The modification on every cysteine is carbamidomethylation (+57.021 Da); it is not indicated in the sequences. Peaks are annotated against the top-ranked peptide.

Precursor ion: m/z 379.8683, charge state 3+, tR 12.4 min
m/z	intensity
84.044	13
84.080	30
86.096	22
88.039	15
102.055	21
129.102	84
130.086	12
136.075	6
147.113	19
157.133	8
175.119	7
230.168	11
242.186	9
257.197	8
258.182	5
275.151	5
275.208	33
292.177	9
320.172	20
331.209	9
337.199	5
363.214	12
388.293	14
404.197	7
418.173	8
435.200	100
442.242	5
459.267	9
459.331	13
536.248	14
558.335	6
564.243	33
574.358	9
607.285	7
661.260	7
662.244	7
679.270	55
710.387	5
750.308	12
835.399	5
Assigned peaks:
147.113 y1 +K
275.208 y2 +K
388.293 y3 +I
459.331 y4 +A
230.168 y4^2
574.358 y5 +D
320.172 b2 +RY
435.200 b3 +D
564.243 b4 +E
679.270 b5 +D
750.308 b6 +A
129.102 y1-18
130.086 y1-17
257.197 y2-18
258.182 y2-17
418.173 b3-17
661.260 b5-18
662.244 b5-17
292.177 a2
536.248 a4
242.186 internal IK
84.044 E-18 immonium
84.080 K-17 immonium
86.096 L/I immonium
88.039 D immonium
102.055 E immonium
136.075 Y immonium
Potential peptides:
  RYDEDAIKK (confident)
Chemical formula: C49H80N14O17
Cleavages seen: 7 of 8
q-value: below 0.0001
Order not fixed by the main ion series: R1-Y2

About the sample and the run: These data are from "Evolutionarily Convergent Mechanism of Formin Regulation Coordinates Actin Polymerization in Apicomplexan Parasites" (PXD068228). Origin (species): Toxoplasma gondii ME49. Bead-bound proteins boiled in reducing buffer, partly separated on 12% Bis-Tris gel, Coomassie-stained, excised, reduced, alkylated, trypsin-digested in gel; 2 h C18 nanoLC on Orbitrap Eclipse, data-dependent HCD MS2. Sample details: strain: ME49; extract: in-gel tryptic digest. Peptides were generated by digestion with trypsin. Spectra were acquired on Orbitrap Eclipse.